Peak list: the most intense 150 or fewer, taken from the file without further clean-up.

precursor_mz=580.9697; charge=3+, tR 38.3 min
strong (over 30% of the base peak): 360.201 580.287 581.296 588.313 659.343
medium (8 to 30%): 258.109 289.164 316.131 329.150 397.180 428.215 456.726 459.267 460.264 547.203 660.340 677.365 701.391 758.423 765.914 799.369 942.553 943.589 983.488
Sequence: VMGPDDALLAVAEVAGGR (probable)
Mods: none; Monoisotopic mass: 1739.8876 Da; Precursor error: -0.2 ppm; Share of listed intensity explained: 42%; Backbone bonds with an ion: 7 of 17; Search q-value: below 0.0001; Source protein: tRNA pseudouridine synthase B (truB, Q1DAM3); Residues the ladder does not order: V1-L8, L9-A10, G16-R18
Annotation: 659.343: y7, 588.313: y6, 360.201: y4, 459.267: y5, 660.340: y7 13C, 289.164: y3, 983.488: b10, 758.423: y8, 799.369: b8, 942.553: y10

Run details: Organism: Myxococcus xanthus DK 1622. Cells grown exponentially in 1% CTT broth; whole-cell SLS lysis, trypsin digest and DIA, or biotin labelling, streptavidin pull-down and on-bead digest with DDA; nanoLC C18, Orbitrap Exploris 480, HCD. Experimental condition: strain: DK1622 background; material: cells. The peptides come from proteins digested with trypsin. Spectra were recorded on Orbitrap Exploris 480 using HCD fragmentation.